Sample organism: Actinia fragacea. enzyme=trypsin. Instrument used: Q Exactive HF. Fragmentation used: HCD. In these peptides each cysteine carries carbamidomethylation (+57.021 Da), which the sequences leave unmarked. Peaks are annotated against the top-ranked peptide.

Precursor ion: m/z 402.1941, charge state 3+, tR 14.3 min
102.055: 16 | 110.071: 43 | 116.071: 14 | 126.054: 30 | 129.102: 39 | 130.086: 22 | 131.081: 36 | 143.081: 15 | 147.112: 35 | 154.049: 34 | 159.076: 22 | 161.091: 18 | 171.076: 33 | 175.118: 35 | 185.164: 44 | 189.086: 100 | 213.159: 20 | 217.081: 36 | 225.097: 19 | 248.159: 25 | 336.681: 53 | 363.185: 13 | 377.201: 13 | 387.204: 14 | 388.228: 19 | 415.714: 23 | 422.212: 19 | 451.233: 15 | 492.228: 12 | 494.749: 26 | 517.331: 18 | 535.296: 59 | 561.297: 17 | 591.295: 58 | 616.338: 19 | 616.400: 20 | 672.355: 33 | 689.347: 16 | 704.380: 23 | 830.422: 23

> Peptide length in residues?
A total of 11 residues.

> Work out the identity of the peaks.
mz,ion
175.118,y1
388.228,y3
535.296,y4
672.355,y5
336.681,y5²⁺
387.204,y6²⁺
830.422,y7
415.714,y7²⁺
451.233,y8²⁺
494.749,y9²⁺
217.081,b2
189.086,a2
131.081,SA-CO internal
159.076,SA internal
102.055,imm E
110.071,imm H

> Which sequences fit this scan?
SESAGTHFNVR
Conf.: 99%

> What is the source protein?
N-acetylgalactosamine kinase-like (LOC116295842, A0A6P8HWA6, Actinia tenebrosa), residues 255 to 265.

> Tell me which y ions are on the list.
y1, y3, y4, y5, y6, y7, y8 and y9.

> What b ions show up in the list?
b2.

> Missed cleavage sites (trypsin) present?
None were missed.